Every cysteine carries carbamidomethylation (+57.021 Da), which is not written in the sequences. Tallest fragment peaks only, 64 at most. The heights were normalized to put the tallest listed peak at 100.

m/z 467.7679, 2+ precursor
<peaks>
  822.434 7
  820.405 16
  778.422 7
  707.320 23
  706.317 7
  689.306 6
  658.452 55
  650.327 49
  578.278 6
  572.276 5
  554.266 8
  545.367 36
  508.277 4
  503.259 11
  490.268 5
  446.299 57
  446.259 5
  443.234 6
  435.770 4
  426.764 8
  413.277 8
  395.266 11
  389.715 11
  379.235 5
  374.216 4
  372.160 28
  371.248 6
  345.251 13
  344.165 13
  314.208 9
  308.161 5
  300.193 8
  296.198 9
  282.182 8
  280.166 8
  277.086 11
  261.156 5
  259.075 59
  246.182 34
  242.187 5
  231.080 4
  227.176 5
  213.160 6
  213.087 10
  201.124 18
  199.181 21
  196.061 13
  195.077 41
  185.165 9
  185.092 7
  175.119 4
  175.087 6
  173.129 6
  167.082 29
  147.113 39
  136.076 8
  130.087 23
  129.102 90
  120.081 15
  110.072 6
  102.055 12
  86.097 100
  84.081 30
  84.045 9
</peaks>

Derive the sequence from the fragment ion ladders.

Precursor m/z 467.7679 at 2+ works out to 933.521 Da neutral mass.

y-ion series, C-terminus onward, starting at 19.018 (water plus a proton):
y1 147.113: +128.095 = K
y2 246.182: +99.069 = V
y3 345.251: +99.069 = V
y4 446.299: +101.048 = T
y5 545.367: +99.068 = V
y6 658.452: +113.085 = L/I
Taking the last y ion from MH+ leaves 276.08 = a gap that could be E + M(+15.99)

So far the sequence reads {276.08}LVTVVK, with masses in place of the unread parts. L is written for L/I.

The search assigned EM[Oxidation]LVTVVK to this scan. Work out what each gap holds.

Gap 276.08 -> EM[Oxidation] (276.078)
The peptide's calculated mass is 933.521 Da.

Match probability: 99%
Explained peaks: 84.045 -> Imm-E-18 | 84.081 -> Imm-K-17 | 86.097 -> Imm-L/I | 102.055 -> a1 | 129.102 -> y1-18 | 130.087 -> y1-17 | 147.113 -> y1 | 173.129 -> int VT-28 | 185.165 -> int LV-28 | 201.124 -> int VT | 213.087 -> b2-64 | 213.160 -> int LV | 246.182 -> y2 | 259.075 -> b2-18 | 277.086 -> b2 | 282.182 -> int VTV-18 | 296.198 -> int LVT-18 | 300.193 -> int VTV | 314.208 -> int LVT | 345.251 -> y3 | 372.160 -> b3-18 | 413.277 -> int LVTV | 435.770 -> prec-64^2+ | 446.299 -> y4 | 545.367 -> y5 | 572.276 -> b5-18 | 658.452 -> y6